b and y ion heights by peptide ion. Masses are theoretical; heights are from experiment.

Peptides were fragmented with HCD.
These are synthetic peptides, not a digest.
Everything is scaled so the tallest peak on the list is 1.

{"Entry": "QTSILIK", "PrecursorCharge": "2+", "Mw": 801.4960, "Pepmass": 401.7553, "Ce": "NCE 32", "mz": [147.113,230.114,260.197,373.281,430.230,486.365,573.397,674.445], "RelativeIntensity": [1.000,0.040,0.560,0.540,0.030,0.140,0.360,0.100], "ion": ["y1","b2","y2","y3","b4","y4","y5","y6"]}

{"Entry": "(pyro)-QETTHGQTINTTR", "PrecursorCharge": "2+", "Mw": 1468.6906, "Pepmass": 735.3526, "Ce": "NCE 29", "mz": [175.119,276.167,342.130,377.214,491.257,514.268,564.791,580.236,604.341,615.315,637.258,705.389,765.316,833.448,866.364,890.469,979.448,1027.528,1093.491,1194.539], "RelativeIntensity": [0.080,0.040,0.030,0.050,0.150,0.580,0.120,0.300,0.100,0.140,0.140,0.270,0.160,0.160,0.050,1.000,0.050,0.150,0.040,0.020], "ion": ["y1","y2","b3","y3","y4","y9++","y10++","b5","y5","y11++","b6","y6","b7","y7","b8","y8","b9","y9","b10","b11"]}

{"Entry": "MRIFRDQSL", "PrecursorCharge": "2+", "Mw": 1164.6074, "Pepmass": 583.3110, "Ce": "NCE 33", "mz": [132.102,219.134,288.149,347.193,352.705,401.233,410.218,474.248,517.764,548.301,618.321,704.402,765.389,819.429,878.473], "RelativeIntensity": [0.100,0.160,0.160,0.020,0.080,0.040,1.000,0.080,0.150,0.080,0.060,0.010,0.230,0.090,0.410], "ion": ["y1","y2","b2","y3","b5++","b3","b6++","b7++","b8++","b4","y5","b5","y6","b6","y7"]}

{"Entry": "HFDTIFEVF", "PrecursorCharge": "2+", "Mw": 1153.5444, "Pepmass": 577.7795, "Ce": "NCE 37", "mz": [166.086,265.155,285.135,400.162,501.209,614.293,761.362,890.404], "RelativeIntensity": [1.000,0.320,0.660,0.280,0.490,0.770,0.580,0.480], "ion": ["y1","y2","b2","b3","b4","b5","b6","b7"]}

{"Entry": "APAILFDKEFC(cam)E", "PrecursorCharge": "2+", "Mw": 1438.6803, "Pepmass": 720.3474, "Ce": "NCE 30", "mz": [148.060,169.097,240.134,308.091,353.218,466.302,684.829,712.297,827.324,974.392,985.535,1087.476,1200.561,1271.598], "RelativeIntensity": [0.630,0.770,1.000,0.380,0.490,0.150,0.200,0.120,0.420,0.670,0.160,0.700,0.230,0.210], "ion": ["y1","b2","b3","y2","b4","b5","y11++","y5","y6","y7","b9","y8","y9","y10"]}